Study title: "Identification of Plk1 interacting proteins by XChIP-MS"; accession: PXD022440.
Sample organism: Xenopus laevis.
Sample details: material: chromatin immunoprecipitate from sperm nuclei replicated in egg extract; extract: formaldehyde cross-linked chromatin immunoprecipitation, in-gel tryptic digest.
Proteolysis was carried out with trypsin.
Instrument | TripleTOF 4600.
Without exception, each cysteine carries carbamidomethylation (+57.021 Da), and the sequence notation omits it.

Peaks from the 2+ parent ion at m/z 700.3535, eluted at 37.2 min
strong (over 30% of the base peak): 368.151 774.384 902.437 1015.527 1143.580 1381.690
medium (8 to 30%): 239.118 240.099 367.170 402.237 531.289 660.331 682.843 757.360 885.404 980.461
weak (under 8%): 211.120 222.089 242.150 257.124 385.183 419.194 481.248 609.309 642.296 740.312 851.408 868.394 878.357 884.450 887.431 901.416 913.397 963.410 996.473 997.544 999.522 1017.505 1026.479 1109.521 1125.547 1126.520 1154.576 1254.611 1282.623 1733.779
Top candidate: QQQLQNEENLR
Probability correct: 99%
Mass error: +5.2 ppm; Share of listed intensity explained: 61%; Cleavages seen: 6 of 10; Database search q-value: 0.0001; Neutral mass: 1398.692 Da; Order not fixed by the main ion series: E8-R11
Fragment matches: {"b(2)-H2O": 239.118, "b(2)-NH3": 240.099, "internal QL": 242.150, "b(2)": 257.124, "b(3)-H2O": 367.170, "b(3)-NH3": 368.151, "b(3)": 385.183, "b(4)-NH3": 481.248, "y(4)": 531.289, "b(5)-NH3": 609.309, "y(5)": 660.331, "y(6)-NH3": 757.360, "y(6)": 774.384, "b(7)-H2O": 851.408, "y(7)-NH3": 885.404, "y(7)": 902.437, "b(8)-H2O": 980.461, "y(8)": 1015.527, "y(9)": 1143.580, "y(10)-NH3": 1254.611}